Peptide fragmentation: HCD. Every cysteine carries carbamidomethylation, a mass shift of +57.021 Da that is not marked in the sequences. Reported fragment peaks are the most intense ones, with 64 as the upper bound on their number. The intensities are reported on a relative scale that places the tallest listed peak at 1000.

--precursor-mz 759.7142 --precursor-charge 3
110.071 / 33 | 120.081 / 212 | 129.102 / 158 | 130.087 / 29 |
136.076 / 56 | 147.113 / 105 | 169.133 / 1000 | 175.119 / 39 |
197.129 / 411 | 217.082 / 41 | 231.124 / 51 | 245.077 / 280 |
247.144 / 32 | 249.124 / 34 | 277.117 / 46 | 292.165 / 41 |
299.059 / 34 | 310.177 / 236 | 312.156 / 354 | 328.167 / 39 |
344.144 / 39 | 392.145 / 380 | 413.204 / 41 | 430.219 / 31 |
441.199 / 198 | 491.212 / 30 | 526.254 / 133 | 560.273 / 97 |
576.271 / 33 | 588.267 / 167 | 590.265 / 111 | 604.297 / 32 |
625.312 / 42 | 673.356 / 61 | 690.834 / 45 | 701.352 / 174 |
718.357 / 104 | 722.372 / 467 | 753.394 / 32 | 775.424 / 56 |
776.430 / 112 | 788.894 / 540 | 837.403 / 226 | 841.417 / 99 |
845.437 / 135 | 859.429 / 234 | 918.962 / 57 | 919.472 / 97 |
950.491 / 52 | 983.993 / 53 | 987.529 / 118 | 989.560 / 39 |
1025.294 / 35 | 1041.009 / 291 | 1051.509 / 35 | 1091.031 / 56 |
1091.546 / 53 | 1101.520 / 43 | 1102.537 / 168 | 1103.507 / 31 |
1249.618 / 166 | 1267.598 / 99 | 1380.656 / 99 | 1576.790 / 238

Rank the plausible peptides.
PVDEFLPVMFDKHPVSEYK
Confidence in the match: 99%

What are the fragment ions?
ion	m/z
imm H	110.071
imm F	120.081
y1-H2O	129.102
y1-NH3	130.087
imm Y	136.076
y1	147.113
a2	169.133
b2	197.129
int(SE)	217.082
int(DE)	245.077
int(EF-CO)	249.124
int(EF)	277.117
y2-H2O	292.165
y2	310.177
b3	312.156
int(PVM)	328.167
int(VDE)	344.144
int(DEF)	392.145
a4	413.204
y7²⁺	430.219
b4	441.199
int(VDEF)	491.212
y4	526.254
a5	560.273
b5	588.267
int(PVMFD)	590.265
y5	625.312
a6	673.356
y11²⁺	690.834
b6	701.352
int(PVMFDK)	718.357
y6	722.372
y13²⁺	788.894
y7-H2O	841.417
y14²⁺	845.437
y7	859.429
y15²⁺	918.962
y8	987.529
y17²⁺	1041.009
y10	1249.618
y11	1380.656
y13	1576.790